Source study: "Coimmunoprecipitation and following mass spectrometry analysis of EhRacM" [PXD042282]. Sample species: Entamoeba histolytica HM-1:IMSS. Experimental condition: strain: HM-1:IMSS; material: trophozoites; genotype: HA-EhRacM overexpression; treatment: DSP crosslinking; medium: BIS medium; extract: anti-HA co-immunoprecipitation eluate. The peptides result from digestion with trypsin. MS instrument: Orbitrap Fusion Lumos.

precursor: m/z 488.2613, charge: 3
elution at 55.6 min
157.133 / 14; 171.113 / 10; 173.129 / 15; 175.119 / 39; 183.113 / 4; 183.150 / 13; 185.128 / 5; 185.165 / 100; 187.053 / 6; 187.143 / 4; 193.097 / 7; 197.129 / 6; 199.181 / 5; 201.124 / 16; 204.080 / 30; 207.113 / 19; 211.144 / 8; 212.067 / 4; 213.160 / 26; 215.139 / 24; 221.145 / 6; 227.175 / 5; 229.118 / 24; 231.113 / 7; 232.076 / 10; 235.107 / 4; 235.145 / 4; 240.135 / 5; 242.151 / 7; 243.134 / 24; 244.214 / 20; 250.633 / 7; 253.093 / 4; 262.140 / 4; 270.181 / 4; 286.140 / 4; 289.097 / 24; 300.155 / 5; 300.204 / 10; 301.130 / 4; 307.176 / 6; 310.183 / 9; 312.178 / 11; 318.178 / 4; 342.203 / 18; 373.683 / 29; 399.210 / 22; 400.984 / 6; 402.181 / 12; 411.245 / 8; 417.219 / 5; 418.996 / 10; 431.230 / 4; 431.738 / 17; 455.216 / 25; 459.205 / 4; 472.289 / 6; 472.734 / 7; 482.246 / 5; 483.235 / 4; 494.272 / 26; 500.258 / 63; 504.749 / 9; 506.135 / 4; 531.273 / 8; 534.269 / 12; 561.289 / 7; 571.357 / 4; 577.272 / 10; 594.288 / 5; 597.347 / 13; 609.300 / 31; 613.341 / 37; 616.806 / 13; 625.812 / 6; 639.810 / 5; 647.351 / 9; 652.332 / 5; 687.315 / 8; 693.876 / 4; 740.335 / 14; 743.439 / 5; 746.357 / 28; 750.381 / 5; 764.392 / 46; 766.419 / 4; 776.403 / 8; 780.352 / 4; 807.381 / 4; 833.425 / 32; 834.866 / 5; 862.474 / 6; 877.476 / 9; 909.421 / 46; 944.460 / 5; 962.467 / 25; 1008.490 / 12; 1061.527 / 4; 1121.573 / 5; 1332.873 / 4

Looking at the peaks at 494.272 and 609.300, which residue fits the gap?
The peaks are 115.028 apart, matching aspartate (D) with residue mass 115.027.

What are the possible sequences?
LVELVYHDGVYR (secure)

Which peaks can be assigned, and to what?
y1 (175.119), y4 (494.272), y5 (609.300), y6 (746.357), y6++ (373.683), y7 (909.421), y7++ (455.216), y8 (1008.490), y8++ (504.749), y9 (1121.573), y9++ (561.289), y10++ (625.812), b2 (213.160), b3 (342.203), y10-H2O++ (616.806), a2 (185.165)
Probable co-eluting peptide: C[Carbamidomethyl]AGLVEGYLTSHR, 3+, precursor 488.24. Ions: b2 (232.076), b3 (289.097), y2 (312.178), y3 (399.210), b4 (402.181), y4 (500.258), y5 (613.341), b7 (687.315), y6 (776.403), y7 (833.425), y8 (962.467)